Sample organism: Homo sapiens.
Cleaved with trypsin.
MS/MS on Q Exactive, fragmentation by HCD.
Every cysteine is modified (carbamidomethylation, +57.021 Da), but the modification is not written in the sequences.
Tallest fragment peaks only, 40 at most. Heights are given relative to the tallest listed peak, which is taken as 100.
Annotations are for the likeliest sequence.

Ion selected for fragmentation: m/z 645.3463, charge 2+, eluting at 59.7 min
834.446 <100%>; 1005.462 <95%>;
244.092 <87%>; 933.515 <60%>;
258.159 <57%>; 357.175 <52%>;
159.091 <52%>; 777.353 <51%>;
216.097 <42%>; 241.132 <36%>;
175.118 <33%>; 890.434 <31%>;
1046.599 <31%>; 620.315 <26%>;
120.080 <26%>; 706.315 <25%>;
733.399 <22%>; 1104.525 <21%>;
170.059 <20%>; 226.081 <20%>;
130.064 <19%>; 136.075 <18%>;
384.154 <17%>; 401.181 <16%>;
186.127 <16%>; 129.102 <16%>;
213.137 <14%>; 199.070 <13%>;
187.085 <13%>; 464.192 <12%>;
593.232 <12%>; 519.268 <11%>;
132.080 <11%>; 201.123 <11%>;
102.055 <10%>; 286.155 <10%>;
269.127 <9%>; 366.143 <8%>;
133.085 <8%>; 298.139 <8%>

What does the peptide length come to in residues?
11 amino acid residues.

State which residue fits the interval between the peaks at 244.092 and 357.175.
The separation is 113.083, consistent with leucine or isoleucine (L/I) at residue mass 113.084.

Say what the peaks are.
imm E (102.055); y1 (175.118); VT internal (201.123); a2 (216.097); b2-H2O (226.081); b2 (244.092); b3 (357.175); y4 (519.268); y5 (620.315); y6 (733.399); y7 (834.446); y8 (933.515); y9 (1046.599)

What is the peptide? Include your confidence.
NELVTLTCLAR, 99%